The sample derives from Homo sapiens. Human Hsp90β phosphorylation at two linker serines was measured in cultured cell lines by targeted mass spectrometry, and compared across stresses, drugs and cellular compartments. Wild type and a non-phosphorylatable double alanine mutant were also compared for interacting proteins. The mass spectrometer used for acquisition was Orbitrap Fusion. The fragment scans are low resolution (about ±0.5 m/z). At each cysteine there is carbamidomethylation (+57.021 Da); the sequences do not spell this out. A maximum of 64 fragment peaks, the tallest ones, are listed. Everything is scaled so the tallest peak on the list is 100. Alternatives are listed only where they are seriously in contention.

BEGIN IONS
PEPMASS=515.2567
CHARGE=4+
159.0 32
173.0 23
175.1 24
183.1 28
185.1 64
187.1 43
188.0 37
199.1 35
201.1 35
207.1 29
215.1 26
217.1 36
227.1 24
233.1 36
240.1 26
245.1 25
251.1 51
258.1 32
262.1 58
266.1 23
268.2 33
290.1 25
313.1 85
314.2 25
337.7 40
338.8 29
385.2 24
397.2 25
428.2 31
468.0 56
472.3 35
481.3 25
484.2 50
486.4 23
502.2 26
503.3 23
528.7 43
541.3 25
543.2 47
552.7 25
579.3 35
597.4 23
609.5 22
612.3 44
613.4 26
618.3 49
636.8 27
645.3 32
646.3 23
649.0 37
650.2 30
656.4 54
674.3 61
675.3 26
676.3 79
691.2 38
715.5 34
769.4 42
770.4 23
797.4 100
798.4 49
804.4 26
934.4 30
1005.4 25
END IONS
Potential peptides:
  MEDVHQTLVAHGQALDAGR(+10.01)	99%
Formula: C79[13C]6H138N24[15N]4O29S
Monoisotopic mass: 2056.9988 Da
Error: -0.5 ppm
Explained intensity: 27%
Source protein: Breast cancer anti-estrogen resistance protein 1 (BCAR1, P56945)
Species: Homo sapiens
Order not fixed by the main ion series: M1-V4, H5-T7, G12-Q13, A17-G18
Fragment ions: y8 797.4; y3 313.1; y1 185.1; y9^2 468.0; y8 M+1 798.4; y6 612.3; y15^3 528.7; a2 233.1; y4 428.2; y9 934.4; y5 541.3; y11^2 552.7; y10 1005.4; y12^2 609.5